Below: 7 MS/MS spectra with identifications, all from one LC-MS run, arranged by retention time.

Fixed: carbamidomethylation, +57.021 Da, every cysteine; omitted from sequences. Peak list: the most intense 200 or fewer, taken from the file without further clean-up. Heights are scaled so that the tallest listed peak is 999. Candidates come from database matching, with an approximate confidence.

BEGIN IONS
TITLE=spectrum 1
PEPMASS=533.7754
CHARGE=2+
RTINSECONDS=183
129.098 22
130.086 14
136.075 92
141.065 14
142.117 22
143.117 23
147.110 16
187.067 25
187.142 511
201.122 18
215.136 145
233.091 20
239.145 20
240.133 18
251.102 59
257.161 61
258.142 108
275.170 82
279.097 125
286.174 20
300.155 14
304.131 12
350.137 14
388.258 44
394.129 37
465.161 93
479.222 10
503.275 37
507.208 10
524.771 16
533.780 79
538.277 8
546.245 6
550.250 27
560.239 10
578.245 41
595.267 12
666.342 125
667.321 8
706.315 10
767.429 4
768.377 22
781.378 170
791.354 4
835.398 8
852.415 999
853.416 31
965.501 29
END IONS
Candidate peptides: {"TLADYDIQK": "secure"}
Interpreted peaks: 130.086 y1-NH3+; 136.075 imm. Y; 147.110 y1+; 187.142 a2+; 215.136 b2+; 251.102 internal DY-CO; 257.161 y2-H2O+; 258.142 y2-NH3+; 275.170 y2+; 279.097 internal DY; 286.174 b3+; 300.155 internal LAD; 388.258 y3+; 465.161 internal ADYD; 503.275 y4+; 507.208 internal DYDI; 524.771 parent-H2O++; 546.245 b5-H2O+; 666.342 y5+; 781.378 y6+; 852.415 y7+; 853.416 y7+ iso1; 965.501 y8+

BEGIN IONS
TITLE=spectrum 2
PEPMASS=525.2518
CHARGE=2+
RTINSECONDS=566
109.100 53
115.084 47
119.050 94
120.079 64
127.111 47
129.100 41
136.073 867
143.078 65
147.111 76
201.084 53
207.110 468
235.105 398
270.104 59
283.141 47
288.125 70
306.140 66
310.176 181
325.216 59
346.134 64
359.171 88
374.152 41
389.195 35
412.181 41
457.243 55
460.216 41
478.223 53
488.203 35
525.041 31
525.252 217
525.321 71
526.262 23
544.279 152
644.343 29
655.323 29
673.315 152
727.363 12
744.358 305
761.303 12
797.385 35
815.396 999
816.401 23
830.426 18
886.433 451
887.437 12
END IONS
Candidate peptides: {"YAAAESFYK": "secure"}
Interpreted peaks: 120.079 imm. F; 129.100 y1-H2O+; 136.073 imm. Y; 147.111 y1+; 207.110 a2+; 235.105 b2+; 306.140 b3+; 310.176 y2+; 359.171 b4-H2O+; 457.243 y3+; 488.203 b5-H2O+; 525.252 parent++; 526.262 y4-H2O+; 544.279 y4+; 673.315 y5+; 744.358 y6+; 797.385 y7-H2O+; 815.396 y7+; 816.401 y7+ iso1; 886.433 y8+; 887.437 y8+ iso1

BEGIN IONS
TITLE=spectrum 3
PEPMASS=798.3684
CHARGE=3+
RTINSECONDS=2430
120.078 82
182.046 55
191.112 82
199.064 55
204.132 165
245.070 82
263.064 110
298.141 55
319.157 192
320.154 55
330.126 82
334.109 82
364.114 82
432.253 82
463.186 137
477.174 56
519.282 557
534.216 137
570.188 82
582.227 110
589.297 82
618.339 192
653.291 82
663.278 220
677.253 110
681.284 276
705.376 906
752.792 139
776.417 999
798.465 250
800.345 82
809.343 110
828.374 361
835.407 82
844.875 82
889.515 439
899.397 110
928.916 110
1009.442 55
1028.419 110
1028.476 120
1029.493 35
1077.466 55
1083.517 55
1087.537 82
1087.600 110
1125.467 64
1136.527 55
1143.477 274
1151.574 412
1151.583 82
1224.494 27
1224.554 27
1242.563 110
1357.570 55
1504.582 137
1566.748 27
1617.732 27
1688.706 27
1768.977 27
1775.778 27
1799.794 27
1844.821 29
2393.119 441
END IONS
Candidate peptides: {"VTDM(+15.99)AFFAEDVDM(+15.99)LASVSLDGK": "secure"}
Interpreted peaks: 120.078 imm. F; 204.132 y2+; 298.141 b3-H2O+; 319.157 y3+; 334.109 internal DM(+15.99)A; 432.253 y4+; 463.186 b4+; 519.282 y5+; 534.216 b5+; 618.339 y6+; 663.278 b6-H2O+; 681.284 b6+; 705.376 y7+; 776.417 y8+; 828.374 b7+; 889.515 y9+; 899.397 b8+; 1028.419 b9+; 1125.467 b10-H2O+; 1143.477 b10+; 1151.574 y11+; 1357.570 b12+; 1504.582 b13+; 1688.706 b15+; 1775.778 b16+

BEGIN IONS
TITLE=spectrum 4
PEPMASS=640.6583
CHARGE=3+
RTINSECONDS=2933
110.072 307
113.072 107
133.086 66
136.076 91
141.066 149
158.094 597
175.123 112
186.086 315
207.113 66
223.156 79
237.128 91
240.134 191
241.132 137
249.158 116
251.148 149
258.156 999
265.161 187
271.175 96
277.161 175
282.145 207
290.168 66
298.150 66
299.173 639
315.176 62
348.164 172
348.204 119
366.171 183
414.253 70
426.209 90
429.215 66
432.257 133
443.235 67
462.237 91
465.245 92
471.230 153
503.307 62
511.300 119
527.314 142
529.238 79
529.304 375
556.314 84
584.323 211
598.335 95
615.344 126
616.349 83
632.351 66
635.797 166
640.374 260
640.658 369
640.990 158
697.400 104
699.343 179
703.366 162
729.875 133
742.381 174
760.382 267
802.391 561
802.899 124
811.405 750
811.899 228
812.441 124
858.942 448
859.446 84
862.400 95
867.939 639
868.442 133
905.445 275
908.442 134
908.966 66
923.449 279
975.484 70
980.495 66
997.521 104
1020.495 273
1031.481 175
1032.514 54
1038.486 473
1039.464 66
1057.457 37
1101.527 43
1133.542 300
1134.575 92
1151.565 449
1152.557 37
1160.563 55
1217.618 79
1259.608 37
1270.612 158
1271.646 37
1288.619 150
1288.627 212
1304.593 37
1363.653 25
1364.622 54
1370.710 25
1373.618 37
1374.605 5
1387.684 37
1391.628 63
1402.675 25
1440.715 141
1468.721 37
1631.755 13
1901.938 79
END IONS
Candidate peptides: {"NALYAVHLDYGSSPVGTR": "secure"}
Interpreted peaks: 110.072 imm. H; 136.076 imm. Y; 158.094 a2+; 186.086 b2+; 223.156 internal HL-CO; 251.148 internal HL; 258.156 y2-H2O+; 265.161 y5++; 271.175 a3+; 282.145 b3-NH3+; 299.173 b3+; 315.176 y3-H2O+; 414.253 y4-H2O+; 432.257 y4+; 462.237 b4+; 465.245 internal VHLD; 511.300 y5-H2O+; 529.238 internal HLDY; 529.304 y5+; 598.335 y6-H2O+; 632.351 b6+; 640.658 parent+++; 640.990 parent+++ iso1; 703.366 y7+; 729.875 y14++; 742.381 y8-H2O+; 760.382 y8+; 802.391 y15-H2O++; 802.899 y15-H2O++ iso1; 811.405 y15++; 811.899 y15++ iso1; 858.942 y16-H2O++; 859.446 y16-H2O++ iso1; 867.939 y16++; 868.442 y16++ iso1; 905.445 y9-H2O+; 923.449 y9+; 980.495 b9-NH3+; 997.521 b9+; 1020.495 y10-H2O+; 1038.486 y10+; 1133.542 y11-H2O+; 1151.565 y11+; 1160.563 b10+; 1217.618 b11+; 1270.612 y12-H2O+; 1288.627 y12+; 1387.684 y13+; 1440.715 y14-H2O+

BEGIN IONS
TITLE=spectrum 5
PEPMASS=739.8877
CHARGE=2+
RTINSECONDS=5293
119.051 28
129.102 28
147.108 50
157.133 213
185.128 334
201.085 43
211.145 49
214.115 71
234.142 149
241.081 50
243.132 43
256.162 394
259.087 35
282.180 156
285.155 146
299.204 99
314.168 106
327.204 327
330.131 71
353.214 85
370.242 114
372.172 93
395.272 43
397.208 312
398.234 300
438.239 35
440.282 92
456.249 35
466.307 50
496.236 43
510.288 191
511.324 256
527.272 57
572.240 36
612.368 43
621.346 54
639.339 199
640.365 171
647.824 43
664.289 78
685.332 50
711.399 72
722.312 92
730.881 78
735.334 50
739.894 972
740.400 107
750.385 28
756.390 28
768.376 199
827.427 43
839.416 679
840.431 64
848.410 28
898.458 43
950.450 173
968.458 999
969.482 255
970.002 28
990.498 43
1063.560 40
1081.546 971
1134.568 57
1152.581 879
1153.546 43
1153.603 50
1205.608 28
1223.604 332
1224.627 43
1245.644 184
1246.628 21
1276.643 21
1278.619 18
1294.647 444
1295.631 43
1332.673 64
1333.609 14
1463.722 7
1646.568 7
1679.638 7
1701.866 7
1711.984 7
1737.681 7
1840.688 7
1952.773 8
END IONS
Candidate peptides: {"ALAAALEAEELYSK": "secure"}
Interpreted peaks: 129.102 y1-H2O+; 157.133 a2+; 185.128 b2+; 201.085 internal EA; 234.142 y2+; 243.132 internal LE; 256.162 b3+; 299.204 a4+; 314.168 internal ALE; 327.204 b4+; 330.131 internal EAE; 370.242 a5+; 397.208 y3+; 398.234 b5+; 510.288 y4+; 511.324 b6+; 612.368 a7+; 639.339 y5+; 640.365 b7+; 647.824 y12++; 711.399 b8+; 730.881 parent-H2O++; 739.894 parent++; 740.400 parent++ iso1; 768.376 y6+; 839.416 y7+; 840.431 b9+; 950.450 y8-H2O+; 968.458 y8+; 969.482 b10+; 1081.546 y9+; 1134.568 y10-H2O+; 1152.581 y10+; 1205.608 y11-H2O+; 1223.604 y11+; 1245.644 b12+; 1276.643 y12-H2O+; 1294.647 y12+; 1332.673 b13+

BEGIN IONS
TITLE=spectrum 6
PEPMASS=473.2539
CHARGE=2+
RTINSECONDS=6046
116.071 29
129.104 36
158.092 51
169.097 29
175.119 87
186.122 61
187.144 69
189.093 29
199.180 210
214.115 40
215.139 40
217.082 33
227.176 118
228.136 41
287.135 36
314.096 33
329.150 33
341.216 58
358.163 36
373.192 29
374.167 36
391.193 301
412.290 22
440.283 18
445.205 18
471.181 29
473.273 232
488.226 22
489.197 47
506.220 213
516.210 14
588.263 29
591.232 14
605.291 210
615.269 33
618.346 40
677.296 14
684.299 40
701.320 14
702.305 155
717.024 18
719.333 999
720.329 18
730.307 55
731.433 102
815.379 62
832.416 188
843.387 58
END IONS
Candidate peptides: {"LLNVDSER": "secure"}
Interpreted peaks: 158.092 y1-NH3+; 175.119 y1+; 199.180 a2+; 217.082 internal SE; 227.176 b2+; 228.136 internal LN; 287.135 y2-NH3+; 341.216 b3+; 374.167 y3-NH3+; 391.193 y3+; 412.290 a4+; 440.283 b4+; 489.197 y4-NH3+; 506.220 y4+; 588.263 y5-NH3+; 605.291 y5+; 701.320 y6-H2O+; 702.305 y6-NH3+; 719.333 y6+; 720.329 y6+ iso1; 832.416 y7+

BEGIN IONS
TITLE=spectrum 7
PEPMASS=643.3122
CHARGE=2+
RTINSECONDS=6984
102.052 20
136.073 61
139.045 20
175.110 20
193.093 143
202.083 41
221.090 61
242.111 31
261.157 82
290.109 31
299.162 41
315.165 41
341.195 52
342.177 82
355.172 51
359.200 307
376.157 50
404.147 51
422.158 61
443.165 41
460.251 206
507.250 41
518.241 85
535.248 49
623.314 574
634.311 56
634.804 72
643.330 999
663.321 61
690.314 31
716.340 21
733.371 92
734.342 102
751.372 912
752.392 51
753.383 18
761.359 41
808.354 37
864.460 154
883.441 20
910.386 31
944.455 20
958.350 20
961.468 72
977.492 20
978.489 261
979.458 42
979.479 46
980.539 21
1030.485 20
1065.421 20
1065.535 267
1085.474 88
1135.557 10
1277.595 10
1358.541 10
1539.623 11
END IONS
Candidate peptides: {"GYSNIQYTPSR": "secure"}
Interpreted peaks: 136.073 imm. Y; 193.093 a2+; 202.083 internal SN; 221.090 b2+; 290.109 b3-H2O+; 315.165 internal SNI; 341.195 y3-H2O+; 342.177 y3-NH3+; 359.200 y3+; 460.251 y4+; 535.248 b5+; 623.314 y5+; 634.311 parent-H2O++; 634.804 parent-NH3++; 663.321 b6+; 733.371 y6-H2O+; 734.342 y6-NH3+; 751.372 y6+; 808.354 b7-H2O+; 864.460 y7+; 910.386 b8-NH3+; 961.468 y8-NH3+; 978.489 y8+; 1065.535 y9+

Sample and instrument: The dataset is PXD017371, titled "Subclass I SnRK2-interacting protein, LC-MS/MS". The sample material stems from Arabidopsis thaliana. Sample details: material: seedlings, GFP immunoprecipitate; extract: anti-GFP co-immunoprecipitation. Digest: trypsin. What were the spectra measured on? TripleTOF 5600.